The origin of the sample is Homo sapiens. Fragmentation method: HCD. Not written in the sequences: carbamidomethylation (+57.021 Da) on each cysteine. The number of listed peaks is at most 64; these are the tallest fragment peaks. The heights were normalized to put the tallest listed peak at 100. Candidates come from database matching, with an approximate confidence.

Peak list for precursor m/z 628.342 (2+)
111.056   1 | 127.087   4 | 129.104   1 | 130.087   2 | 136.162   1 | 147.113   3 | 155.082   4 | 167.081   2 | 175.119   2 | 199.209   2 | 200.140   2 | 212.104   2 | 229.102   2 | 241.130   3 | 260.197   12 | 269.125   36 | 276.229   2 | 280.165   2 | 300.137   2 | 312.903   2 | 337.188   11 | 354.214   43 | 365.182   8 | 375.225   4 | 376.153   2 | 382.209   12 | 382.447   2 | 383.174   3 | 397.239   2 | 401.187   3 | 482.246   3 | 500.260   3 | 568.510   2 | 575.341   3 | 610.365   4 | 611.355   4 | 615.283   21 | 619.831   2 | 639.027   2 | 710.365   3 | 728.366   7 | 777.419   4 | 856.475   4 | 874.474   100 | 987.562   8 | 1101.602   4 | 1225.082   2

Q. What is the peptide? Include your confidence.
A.
1. GPNLPMATVDIK (confidence 99%)

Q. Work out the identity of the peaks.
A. 874.47 y(8); 354.21 a(4); 269.13 b(3); 615.28 int(PMATVD); 382.21 b(4); 260.20 y(2); 987.56 y(9); 365.18 b(4)-NH3; 777.42 y(7); 127.09 a(2); 155.08 b(2); 1101.60 y(10); 375.23 y(3); 147.11 y(1); 241.13 a(3); 575.34 y(5); 401.19 int(PMAT); 619.83 p-NH3^2; 300.14 int(PMA); 229.10 int(PM); 130.09 y(1)-NH3; 212.10 int(PN); 129.10 y(1)-H2O

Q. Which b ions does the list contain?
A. b2, b3 and b4.

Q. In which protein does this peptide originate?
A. Actin nucleation-promoting factor WASL (WASL, O00401), residues 154 to 165.

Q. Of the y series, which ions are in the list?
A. y1, y2, y3, y5, y7, y8, y9 and y10.

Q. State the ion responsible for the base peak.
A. m/z 874.474 is y(8): the last 8 residues (PMATVDIK), charge 1+.